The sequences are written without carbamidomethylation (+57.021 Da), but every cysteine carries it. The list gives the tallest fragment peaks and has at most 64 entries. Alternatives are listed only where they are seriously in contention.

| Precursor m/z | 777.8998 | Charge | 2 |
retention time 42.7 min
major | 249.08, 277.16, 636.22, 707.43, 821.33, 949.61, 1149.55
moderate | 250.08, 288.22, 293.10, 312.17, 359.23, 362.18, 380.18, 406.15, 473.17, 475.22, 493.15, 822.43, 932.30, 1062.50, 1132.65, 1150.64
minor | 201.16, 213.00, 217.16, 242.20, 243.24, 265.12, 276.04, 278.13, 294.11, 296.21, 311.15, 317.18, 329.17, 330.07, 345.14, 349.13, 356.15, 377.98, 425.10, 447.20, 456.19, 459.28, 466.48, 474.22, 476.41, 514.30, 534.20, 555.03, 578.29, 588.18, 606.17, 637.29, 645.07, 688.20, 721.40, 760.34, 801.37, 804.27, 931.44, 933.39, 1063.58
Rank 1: IYESLQNAYNALR (99%)
PTMs: none; Monoisotopic mass: 1553.7838 Da; Precursor error: +0.8 ppm; Explained intensity: 70%; Backbone bonds with an ion: 11 of 12; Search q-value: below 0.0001; Source protein: DNA repair protein RecN (recN, P17894); Residues: 226-238; Measured neutral mass: 1553.785 Da
Matched peaks:
m/z 288.22: y2
m/z 359.23: y3
m/z 473.17: y4
m/z 636.22: y5
m/z 707.43: y6
m/z 821.33: y7
m/z 949.61: y8
m/z 1062.50: y9
m/z 1149.55: y10
m/z 721.40: y12^2+
m/z 277.16: b2
m/z 406.15: b3
m/z 493.15: b4
m/z 606.17: b5
m/z 456.19: y4-NH3
m/z 804.27: y7-NH3
m/z 931.44: y8-H2O
m/z 475.22: b4-H2O
m/z 588.18: b5-H2O
m/z 249.08: a2
m/z 578.29: a5
m/z 476.41: b4-H2O M+1
m/z 637.29: y5 M+1
m/z 822.43: y7 M+1
m/z 1063.58: y9 M+1
m/z 1150.64: y10 M+1

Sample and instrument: Biological source: Bacillus subtilis subsp. subtilis NCIB 3610 = ATCC 6051 = DSM 10. Conditions of this sample: strain: NCIB 3610; material: pellicle biofilm cells; time: 28 h. The proteins underwent trypsin digestion. Method used for fragmentation: HCD. The fragment scans are low resolution (about ±0.5 m/z).